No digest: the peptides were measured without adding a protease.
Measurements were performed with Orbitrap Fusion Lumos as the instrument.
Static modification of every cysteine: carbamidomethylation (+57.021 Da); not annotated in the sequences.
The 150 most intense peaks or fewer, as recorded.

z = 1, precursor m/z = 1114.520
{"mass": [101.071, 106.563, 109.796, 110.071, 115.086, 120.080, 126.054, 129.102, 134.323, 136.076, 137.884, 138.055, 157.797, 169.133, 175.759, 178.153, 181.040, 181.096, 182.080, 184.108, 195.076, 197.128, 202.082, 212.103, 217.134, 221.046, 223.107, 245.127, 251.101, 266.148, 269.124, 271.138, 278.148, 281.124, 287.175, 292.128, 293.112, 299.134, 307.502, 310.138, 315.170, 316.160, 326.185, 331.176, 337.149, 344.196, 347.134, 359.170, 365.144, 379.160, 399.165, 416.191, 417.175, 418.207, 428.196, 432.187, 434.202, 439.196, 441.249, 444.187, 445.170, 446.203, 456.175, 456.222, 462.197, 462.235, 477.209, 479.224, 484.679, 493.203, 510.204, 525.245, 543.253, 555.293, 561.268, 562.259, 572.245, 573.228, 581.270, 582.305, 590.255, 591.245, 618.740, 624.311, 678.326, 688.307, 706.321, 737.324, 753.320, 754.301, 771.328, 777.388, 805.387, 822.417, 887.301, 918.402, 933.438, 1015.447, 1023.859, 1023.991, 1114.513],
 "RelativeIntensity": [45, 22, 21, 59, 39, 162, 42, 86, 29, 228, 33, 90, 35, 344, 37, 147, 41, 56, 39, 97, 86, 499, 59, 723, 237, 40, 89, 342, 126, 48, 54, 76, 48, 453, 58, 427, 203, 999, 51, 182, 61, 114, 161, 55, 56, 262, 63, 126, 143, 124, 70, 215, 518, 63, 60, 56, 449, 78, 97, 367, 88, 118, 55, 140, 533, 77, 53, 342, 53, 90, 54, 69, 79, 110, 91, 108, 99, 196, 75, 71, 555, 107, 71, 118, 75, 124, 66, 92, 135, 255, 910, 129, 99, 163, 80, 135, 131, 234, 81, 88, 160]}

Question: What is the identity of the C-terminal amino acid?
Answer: Tyrosine [Y].

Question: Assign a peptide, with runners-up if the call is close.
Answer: VPFPNSYQY (confidence 0.99)

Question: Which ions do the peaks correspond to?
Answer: 101.071: immonium Q; 120.080: immonium F; 136.076: immonium Y; 169.133: a2; 182.080: y1; 197.128: b2; 281.124: internal PNS-H2O; 292.128: y2-H2O; 299.134: internal PNS; 310.138: y2; 344.196: b3; 347.134: internal NSY-H2O; 359.170: internal FPN; 365.144: internal NSY; 379.160: internal SYQ; 441.249: b4; 446.203: internal FPNS; 456.222: internal PFPN; 462.197: internal PNSY; 493.203: internal NSYQ; 543.253: internal PFPNS; 555.293: b5; 590.255: internal PNSYQ; 624.311: b6-H2O; 706.321: internal PFPNSY; 753.320: y6-H2O; 754.301: y6-NH3; 771.328: y6; 777.388: a7; 805.387: b7; 918.402: y7; 933.438: b8; 1015.447: y8; 1114.513: parent

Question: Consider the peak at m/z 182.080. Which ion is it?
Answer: m/z 182.080 is assigned as y1, that is, the last residue (Y), charge 1+.

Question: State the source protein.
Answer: Adhesion G protein-coupled receptor L3 (ADGRL3, Q9HAR2, Homo sapiens), residues 355 to 363.

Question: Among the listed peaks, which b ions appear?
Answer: b2, b3, b4, b5, b7 and b8.